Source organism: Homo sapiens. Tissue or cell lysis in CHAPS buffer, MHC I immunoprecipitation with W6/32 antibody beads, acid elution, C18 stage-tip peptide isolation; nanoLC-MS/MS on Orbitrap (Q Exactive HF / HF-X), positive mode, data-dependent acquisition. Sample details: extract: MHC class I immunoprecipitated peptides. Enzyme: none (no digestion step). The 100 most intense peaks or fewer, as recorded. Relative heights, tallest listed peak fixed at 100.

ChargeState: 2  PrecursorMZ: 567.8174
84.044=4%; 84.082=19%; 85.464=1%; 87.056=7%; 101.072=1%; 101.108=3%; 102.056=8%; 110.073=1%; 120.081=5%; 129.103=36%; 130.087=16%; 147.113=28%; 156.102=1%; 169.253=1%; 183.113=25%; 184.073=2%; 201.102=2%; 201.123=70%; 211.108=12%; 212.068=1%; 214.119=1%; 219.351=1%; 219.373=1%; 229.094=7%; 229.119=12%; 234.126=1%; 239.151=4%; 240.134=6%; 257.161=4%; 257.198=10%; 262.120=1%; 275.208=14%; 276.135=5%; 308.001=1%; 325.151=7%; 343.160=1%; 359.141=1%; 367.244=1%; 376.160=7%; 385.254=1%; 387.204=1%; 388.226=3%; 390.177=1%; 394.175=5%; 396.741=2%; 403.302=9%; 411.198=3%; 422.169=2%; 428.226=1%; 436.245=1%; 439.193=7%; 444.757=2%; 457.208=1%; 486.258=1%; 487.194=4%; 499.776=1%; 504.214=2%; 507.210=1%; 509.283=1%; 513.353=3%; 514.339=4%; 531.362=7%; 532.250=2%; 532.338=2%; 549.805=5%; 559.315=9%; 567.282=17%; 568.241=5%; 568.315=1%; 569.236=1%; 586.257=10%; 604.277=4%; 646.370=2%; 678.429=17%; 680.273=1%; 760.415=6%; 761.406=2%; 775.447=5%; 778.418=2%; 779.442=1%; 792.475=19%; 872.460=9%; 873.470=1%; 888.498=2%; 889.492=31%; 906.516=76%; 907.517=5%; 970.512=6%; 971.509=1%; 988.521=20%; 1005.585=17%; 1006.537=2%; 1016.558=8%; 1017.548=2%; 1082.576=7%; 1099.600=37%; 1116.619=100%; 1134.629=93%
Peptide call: EVNNFQKKK
Assignment confidence: near certain, 99%
Other contenders: nothing close
PTMs: none
Theoretical neutral mass: 1133.6193 Da
Error: +0.8 ppm
Matched intensity: 68%
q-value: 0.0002
Protein: Septin-11 (SEPTIN11, Q9NVA2)
Species: Homo sapiens
Peak annotations: Imm-E-H2O (84.044); Imm-K-NH3 (84.082); Imm-N (87.056); Imm-Q (101.072); Imm-K (101.108); a1 (102.056); Imm-F (120.081); y1-H2O (129.103); y1-NH3 (130.087); y1 (147.113); a2 (201.123); b2-H2O (211.108); internal VN (214.119); internal NN (229.094); b2 (229.119); internal NF-CO (234.126); internal QK (257.161); y2-H2O (257.198); internal NF (262.120); y2 (275.208); internal FQ (276.135); b3-H2O (325.151); b3 (343.160); internal NNF (376.160); internal QKK (385.254); y6-NH3²⁺ (388.226); internal NFQ (390.177); y6²⁺ (396.741); y3 (403.302); b4-H2O (439.193); b4 (457.208); y4-H2O (513.353); y4-NH3 (514.339); y4 (531.362); b5-H2O (586.257); b5 (604.277); y5 (678.429); y6-NH3 (775.447); y6 (792.475); y7-NH3 (889.492); y7 (906.516); y7 iso1 (907.517); b8-H2O (970.512); b8-H2O iso1 (971.509); b8 (988.521); y8 (1005.585); p (1134.629)